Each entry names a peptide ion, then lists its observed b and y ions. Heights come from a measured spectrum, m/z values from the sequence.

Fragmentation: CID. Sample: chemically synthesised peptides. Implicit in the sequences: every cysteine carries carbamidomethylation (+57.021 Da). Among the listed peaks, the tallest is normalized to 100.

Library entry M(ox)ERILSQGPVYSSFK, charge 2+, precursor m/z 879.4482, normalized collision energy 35
277.085 3 b2
294.181 17 y2
381.213 33 y3
414.219 12 y7(2+)
433.186 15 b3
442.729 4 y8(2+)
466.237 43 b8(2+)
468.245 57 y4
514.763 13 b9(2+)
546.270 22 b4
550.275 34 y10(2+)
564.298 19 b10(2+)
606.817 14 y11(2+)
631.309 100 y5
645.829 22 b11(2+)
659.354 68 b5
663.359 9 y12(2+)
689.345 14 b12(2+)
730.377 35 y6
741.409 68 y13(2+)
746.387 31 b6
805.930 24 y14(2+)
806.395 21 b14(2+)
827.430 30 y7
874.445 1 b7
884.451 15 y8
931.467 41 b8
1012.510 19 y9
1028.519 78 b9
1099.542 56 y10
1127.588 80 b10
1212.626 27 y11
1290.651 48 b11
1325.710 16 y12
1377.683 24 b12
1464.715 27 b13
1481.811 6 y13
1610.854 1 y14
1611.784 20 b14

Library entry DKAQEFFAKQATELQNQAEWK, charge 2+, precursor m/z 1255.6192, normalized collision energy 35
443.225 5 b4
462.235 7 y3
533.272 16 y4
572.267 8 b5
597.301 2 b10(2+)
659.325 1 y11(2+)
661.330 7 y5
683.344 2 b12(2+)
719.336 13 b6
723.355 3 y12(2+)
775.373 27 y6
787.402 3 y13(2+)
804.407 2 b14(2+)
866.404 20 b7
868.436 4 b15(2+)
896.455 5 y15(2+)
903.432 21 y7
925.458 4 b16(2+)
937.441 41 b8
969.989 4 y16(2+)
989.487 6 b17(2+)
1016.516 73 y8
1025.005 5 b18(2+)
1034.510 7 y17(2+)
1065.536 47 b9
1089.527 54 b19(2+)
1098.540 11 y18(2+)
1134.058 46 y19(2+)
1145.559 31 y9
1182.566 48 b20(2+)
1193.595 33 b10
1198.106 100 y20(2+)
1246.606 22 y10
1264.632 18 b11

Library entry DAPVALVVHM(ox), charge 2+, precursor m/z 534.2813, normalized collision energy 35
166.053 2 y1
187.071 1 b2
284.124 2 b3
303.112 8 y2
343.189 1 y6(2+)
383.193 3 b4
402.181 12 y3
441.249 100 y8(2+)
454.230 7 b5
476.768 1 y9(2+)
501.249 18 y4
567.314 12 b6
614.333 10 y5
666.382 8 b7
685.370 8 y6
765.451 8 b8
784.439 2 y7
881.491 4 y8
902.509 6 b9

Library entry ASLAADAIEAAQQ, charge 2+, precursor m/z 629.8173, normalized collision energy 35
272.160 2 b3
275.135 12 y2
343.198 4 b4
346.172 13 y3
414.235 8 b5
417.209 25 y4
529.262 18 b6
546.252 100 y5
600.299 24 b7
659.336 36 y6
713.383 80 b8
730.373 17 y7
842.425 32 b9
845.400 20 y8
913.463 21 b10
916.437 10 y9
984.500 28 b11
987.474 6 y10
1100.558 1 y11
1112.558 29 b12
1187.590 1 y12

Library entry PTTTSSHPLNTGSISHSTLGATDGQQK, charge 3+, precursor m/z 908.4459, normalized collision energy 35
275.171 2 y2
288.143 1 y5(2+)
300.155 1 b3
374.185 3 y7(2+)
401.203 3 b4
405.193 3 b8(2+)
459.238 3 y9(2+)
460.251 36 y4
488.235 4 b5
553.278 3 y11(2+)
569.280 3 b11(2+)
575.267 12 b6
575.278 12 y5
597.791 5 b12(2+)
621.807 11 y12(2+)
641.307 6 b13(2+)
665.323 12 y13(2+)
676.326 25 y6
697.849 6 b14(2+)
712.326 50 b7
721.865 6 y14(2+)
741.365 3 b15(2+)
747.363 13 y7
765.381 7 y15(2+)
793.892 11 y16(2+)
804.385 61 y8
809.379 7 b8
809.895 30 b16(2+)
844.416 88 y17(2+)
901.437 2 y18(2+)
917.469 15 y9
922.463 5 b9
957.979 2 y19(2+)
960.477 47 b19(2+)
988.987 13 b20(2+)
1006.506 100 y20(2+)
1018.516 36 y10
1024.506 31 b21(2+)
1036.506 6 b10
1075.030 36 b22(2+)
1075.035 36 y21(2+)
1105.548 58 y11
1118.551 22 y22(2+)
1132.543 53 b23(2+)
1137.553 5 b11
1161.054 4 b24(2+)
1162.067 26 y23(2+)
1194.575 5 b12
1212.591 19 y24(2+)
1225.083 5 b25(2+)
1242.607 14 y12
1263.115 9 y25(2+)
1281.607 7 b13
1313.639 3 y26(2+)
1329.639 15 y13
1394.691 12 b14
1442.723 1 y14
1481.723 8 b15
1529.755 1 y15
1586.777 1 y16
1618.782 1 b16
1687.825 1 y17
1705.814 1 b17
1801.868 1 y18
1919.946 1 b19

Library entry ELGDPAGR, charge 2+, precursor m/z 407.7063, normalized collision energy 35
175.119 1 y1
200.619 10 y4(2+)
232.140 8 y2
243.134 3 b2
258.132 1 y5(2+)
286.643 3 y6(2+)
300.155 1 b3
303.178 2 y3
343.185 1 y7(2+)
400.230 100 y4
415.182 1 b4
515.257 2 y5
572.279 12 y6
583.272 1 b6
640.294 1 b7
685.363 1 y7

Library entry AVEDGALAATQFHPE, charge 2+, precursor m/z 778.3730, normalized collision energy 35
245.113 7 y2
300.155 1 b3
382.172 10 y3
415.182 4 b4
415.196 4 y7(2+)
450.714 1 y8(2+)
472.204 2 b5
507.256 1 y9(2+)
529.241 43 y4
542.775 1 y10(2+)
543.241 14 b6
571.285 1 y11(2+)
656.320 38 b13(2+)
656.325 38 b7
657.299 46 y5
693.320 15 y13(2+)
704.846 2 b14(2+)
727.362 47 b8
742.854 1 y14(2+)
758.347 72 y6
798.399 30 b9
829.384 88 y7
899.447 26 b10
900.421 100 y8
1013.505 45 y9
1027.505 34 b11
1084.542 6 y10
1141.564 7 y11
1174.574 17 b12
1256.591 6 y12
1311.633 11 b13
1385.633 2 y13
1484.702 1 y14

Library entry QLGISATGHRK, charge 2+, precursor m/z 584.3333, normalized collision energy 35
242.150 21 b2
299.171 13 b3
303.214 13 y2
335.193 1 y6(2+)
378.709 19 y7(2+)
412.255 15 b4
433.230 6 b9(2+)
435.251 8 y8(2+)
440.273 14 y3
463.762 65 y9(2+)
497.294 34 y4
499.287 9 b5
511.281 76 b10(2+)
520.304 67 y10(2+)
598.342 33 y5
669.379 30 y6
671.372 6 b7
728.394 4 b8
756.411 100 y7
865.453 7 b9
869.495 11 y8
926.517 88 y9
1021.554 16 b10
1039.601 18 y10

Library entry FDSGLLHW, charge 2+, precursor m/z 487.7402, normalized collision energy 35
205.097 6 y1
263.103 57 b2
284.666 1 y4(2+)
342.156 13 y2
350.135 8 b3
356.692 2 y6(2+)
385.695 1 b7(2+)
407.156 2 b4
414.206 1 y7(2+)
455.240 31 y3
520.240 9 b5
568.324 9 y4
625.346 16 y5
633.324 4 b6
712.378 100 y6
770.383 10 b7
827.405 8 y7

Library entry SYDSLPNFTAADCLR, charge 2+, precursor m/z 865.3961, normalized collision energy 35
251.103 1 b2
288.203 1 y2
366.130 3 b3
448.234 2 y3
453.162 2 b4
477.229 1 y8(2+)
534.251 1 y9(2+)
563.261 4 y4
566.246 9 b5
582.777 5 y10(2+)
634.298 5 y5
639.319 2 y11(2+)
663.298 1 b6
682.835 1 y12(2+)
705.335 6 y6
740.348 2 y13(2+)
777.341 1 b7
806.383 8 y7
821.880 1 y14(2+)
924.410 3 b8
953.451 3 y8
1025.457 2 b9
1067.494 2 y9
1096.495 1 b10
1164.547 100 y10
1167.532 2 b11
1277.631 2 y11
1282.559 2 b12
1364.663 2 y12
1442.589 1 b13
1479.690 1 y13
1555.673 1 b14

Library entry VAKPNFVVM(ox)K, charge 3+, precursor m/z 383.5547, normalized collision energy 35
147.113 1 y1
171.113 3 b2
197.112 1 y3(2+)
246.646 4 y4(2+)
255.655 1 b5(2+)
294.148 1 y2
299.208 1 b3
320.180 8 y5(2+)
329.190 5 b6(2+)
378.724 1 b7(2+)
393.217 15 y3
396.261 1 b4
425.728 2 y7(2+)
428.258 1 b8(2+)
489.776 20 y8(2+)
492.285 7 y4
510.303 1 b5
525.294 100 y9(2+)
639.353 1 y5
657.372 6 b6
753.396 1 y6
756.440 1 b7
850.449 4 y7
855.509 1 b8

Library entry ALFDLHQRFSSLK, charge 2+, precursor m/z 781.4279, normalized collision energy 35
260.197 4 y2
332.197 2 b3
347.229 7 y3
349.187 1 b6(2+)
369.219 7 y6(2+)
413.216 6 b7(2+)
433.248 2 y7(2+)
434.261 9 y4
447.224 14 b4
491.267 6 b8(2+)
501.778 8 y8(2+)
558.320 100 y9(2+)
560.308 9 b5
564.801 12 b9(2+)
581.329 14 y5
608.317 18 b10(2+)
615.833 18 y10(2+)
651.833 40 b11(2+)
689.367 40 y11(2+)
697.367 28 b6
708.375 40 b12(2+)
737.430 42 y6
745.909 7 y12(2+)
825.425 20 b7
865.489 41 y7
981.526 24 b8
1002.548 51 y8
1115.632 23 y9
1128.595 14 b9
1215.627 12 b10
1230.659 10 y10
1302.659 4 b11
1377.727 6 y11
1415.743 11 b12